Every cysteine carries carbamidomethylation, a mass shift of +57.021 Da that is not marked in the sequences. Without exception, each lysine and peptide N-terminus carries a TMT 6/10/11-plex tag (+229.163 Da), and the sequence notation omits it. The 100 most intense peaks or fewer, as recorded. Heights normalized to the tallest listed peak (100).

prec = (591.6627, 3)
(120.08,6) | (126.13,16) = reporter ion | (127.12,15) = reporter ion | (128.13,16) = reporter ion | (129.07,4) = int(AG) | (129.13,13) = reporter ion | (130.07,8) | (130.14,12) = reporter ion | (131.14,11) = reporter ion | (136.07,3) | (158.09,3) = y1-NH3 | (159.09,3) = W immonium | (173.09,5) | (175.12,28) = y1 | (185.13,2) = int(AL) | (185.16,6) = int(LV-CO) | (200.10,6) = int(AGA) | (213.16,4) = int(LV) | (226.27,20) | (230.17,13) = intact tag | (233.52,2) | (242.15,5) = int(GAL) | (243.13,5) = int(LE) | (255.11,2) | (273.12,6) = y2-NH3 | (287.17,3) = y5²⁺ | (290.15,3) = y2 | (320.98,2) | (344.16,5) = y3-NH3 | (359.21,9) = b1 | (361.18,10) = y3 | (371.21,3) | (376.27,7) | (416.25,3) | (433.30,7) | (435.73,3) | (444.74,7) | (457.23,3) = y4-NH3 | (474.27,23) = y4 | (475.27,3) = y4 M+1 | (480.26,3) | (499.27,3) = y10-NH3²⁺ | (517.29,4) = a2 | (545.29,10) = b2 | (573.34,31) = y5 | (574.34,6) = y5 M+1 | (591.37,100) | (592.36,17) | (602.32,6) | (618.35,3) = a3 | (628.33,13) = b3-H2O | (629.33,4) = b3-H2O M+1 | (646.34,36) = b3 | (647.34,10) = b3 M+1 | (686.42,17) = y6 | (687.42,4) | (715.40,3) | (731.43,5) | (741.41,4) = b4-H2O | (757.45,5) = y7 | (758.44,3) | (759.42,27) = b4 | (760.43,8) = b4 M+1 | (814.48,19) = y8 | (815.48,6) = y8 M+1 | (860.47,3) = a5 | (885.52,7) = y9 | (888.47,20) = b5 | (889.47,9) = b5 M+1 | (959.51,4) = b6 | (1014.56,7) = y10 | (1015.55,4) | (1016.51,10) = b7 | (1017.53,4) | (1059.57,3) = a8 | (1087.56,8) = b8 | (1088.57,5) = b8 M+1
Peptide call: EWTLEAGALVLADR
Conf.: high, 99%
PTMs: only the fixed ones
Formula: C77[13C]4H130N19[15N]O24
Calculated monoisotopic mass: 1771.9671 Da
Explained intensity: 70%
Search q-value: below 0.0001
Protein match: DNA replication licensing factor MCM2 (MCM2, P49736)
Precursor neutral mass: 1771.966 Da

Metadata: Organism of origin: Homo sapiens. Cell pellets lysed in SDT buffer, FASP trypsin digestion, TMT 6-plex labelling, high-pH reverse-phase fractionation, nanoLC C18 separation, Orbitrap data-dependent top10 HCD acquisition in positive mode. enzyme=trypsin. The peptide ions were fragmented by HCD; the mass spectrometer was Orbitrap Fusion.